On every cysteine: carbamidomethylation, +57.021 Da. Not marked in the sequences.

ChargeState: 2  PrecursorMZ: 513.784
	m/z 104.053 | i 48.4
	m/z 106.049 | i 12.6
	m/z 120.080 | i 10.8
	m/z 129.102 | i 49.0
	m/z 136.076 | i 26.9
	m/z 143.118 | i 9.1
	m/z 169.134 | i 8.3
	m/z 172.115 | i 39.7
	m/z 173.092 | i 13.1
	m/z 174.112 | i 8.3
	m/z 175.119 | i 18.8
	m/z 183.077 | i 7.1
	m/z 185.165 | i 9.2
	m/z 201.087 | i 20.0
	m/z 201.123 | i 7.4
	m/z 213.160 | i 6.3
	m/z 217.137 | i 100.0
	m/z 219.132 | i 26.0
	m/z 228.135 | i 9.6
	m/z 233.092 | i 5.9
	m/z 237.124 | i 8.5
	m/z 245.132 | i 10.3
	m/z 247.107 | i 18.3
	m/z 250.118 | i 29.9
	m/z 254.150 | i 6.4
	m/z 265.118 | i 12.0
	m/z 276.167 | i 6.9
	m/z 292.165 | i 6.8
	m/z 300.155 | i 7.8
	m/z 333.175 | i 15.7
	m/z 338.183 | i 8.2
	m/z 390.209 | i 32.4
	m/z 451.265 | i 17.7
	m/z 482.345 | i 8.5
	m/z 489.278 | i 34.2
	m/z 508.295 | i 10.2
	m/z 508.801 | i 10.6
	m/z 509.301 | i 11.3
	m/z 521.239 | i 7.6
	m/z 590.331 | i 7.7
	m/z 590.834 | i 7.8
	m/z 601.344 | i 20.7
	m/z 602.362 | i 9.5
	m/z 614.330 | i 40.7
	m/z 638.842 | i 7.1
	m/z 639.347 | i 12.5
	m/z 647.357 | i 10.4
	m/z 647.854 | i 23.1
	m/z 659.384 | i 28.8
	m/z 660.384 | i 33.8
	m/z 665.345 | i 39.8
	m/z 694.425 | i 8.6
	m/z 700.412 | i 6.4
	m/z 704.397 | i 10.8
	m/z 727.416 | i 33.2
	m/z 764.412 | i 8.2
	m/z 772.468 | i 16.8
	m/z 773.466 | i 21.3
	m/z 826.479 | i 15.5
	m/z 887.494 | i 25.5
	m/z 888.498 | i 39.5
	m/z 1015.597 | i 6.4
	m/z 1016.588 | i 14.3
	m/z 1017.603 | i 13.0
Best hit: EAVLYIYR, 0.99
PTMs: none
Molecular formula: C49H75N11O13
Cleavages seen: 6 of 7
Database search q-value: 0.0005
Observed mass: 1025.553 Da
Interpreted peaks: 175.119 -> y1 +R, 338.183 -> y2 +Y, 451.265 -> y3 +I, 614.330 -> y4 +Y, 727.416 -> y5 +L, 826.479 -> y6 +V, 201.087 -> b2 +EA, 300.155 -> b3 +V, 183.077 -> b2-H2O, 173.092 -> a2, 136.076 -> imm Y
Likely interfering peptide: MINYKDLGLVNTR, 3+, precursor 512.94. Ions: 245.132 -> b2, 276.167 -> y2, 390.209 -> y3, 489.278 -> y4, 602.362 -> y5, 659.384 -> y6, 772.468 -> y7, 887.494 -> y8

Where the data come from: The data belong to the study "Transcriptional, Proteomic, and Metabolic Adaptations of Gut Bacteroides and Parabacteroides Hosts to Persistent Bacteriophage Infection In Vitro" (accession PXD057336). The sample was digested using trypsin. Instrument = Orbitrap Exploris 480; fragmentation = HCD.